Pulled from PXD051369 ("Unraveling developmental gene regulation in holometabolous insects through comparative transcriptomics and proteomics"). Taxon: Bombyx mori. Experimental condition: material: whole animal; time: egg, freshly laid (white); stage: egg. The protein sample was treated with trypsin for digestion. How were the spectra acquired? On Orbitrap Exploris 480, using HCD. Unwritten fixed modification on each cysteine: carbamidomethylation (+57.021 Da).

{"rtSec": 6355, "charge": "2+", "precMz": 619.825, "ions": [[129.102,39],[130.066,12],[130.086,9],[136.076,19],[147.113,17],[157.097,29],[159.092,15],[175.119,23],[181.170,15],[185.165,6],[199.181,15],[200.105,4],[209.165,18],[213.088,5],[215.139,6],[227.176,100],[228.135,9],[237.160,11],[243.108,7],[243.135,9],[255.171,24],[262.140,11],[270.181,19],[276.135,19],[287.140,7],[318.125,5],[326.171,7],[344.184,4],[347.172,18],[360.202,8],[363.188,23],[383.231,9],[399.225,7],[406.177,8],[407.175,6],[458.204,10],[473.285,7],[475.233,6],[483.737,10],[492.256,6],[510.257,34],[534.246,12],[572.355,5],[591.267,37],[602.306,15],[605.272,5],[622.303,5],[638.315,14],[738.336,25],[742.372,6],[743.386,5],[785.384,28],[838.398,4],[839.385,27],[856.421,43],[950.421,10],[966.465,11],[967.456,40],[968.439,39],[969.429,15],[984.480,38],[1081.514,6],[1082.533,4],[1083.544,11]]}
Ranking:
  [Acetyl]-LVQAFQFTDK 0.75
Precursor neutral mass: 1237.635 Da
Peak identities: [(147.113, "y1"), (262.140, "y2"), (363.188, "y3"), (510.257, "y4"), (638.315, "y5"), (785.384, "y6"), (856.421, "y7"), (984.480, "y8"), (1083.544, "y9"), (255.171, "b2"), (383.231, "b3"), (129.102, "y1-H2O"), (130.086, "y1-NH3"), (966.465, "y8-H2O"), (967.456, "y8-NH3"), (483.737, "y8-H2O++"), (237.160, "b2-H2O"), (227.176, "a2"), (200.105, "int(QA)"), (228.135, "int(VQ)"), (276.135, "int(FQ)"), (347.172, "int(QAF)"), (475.233, "int(QAFQ)")]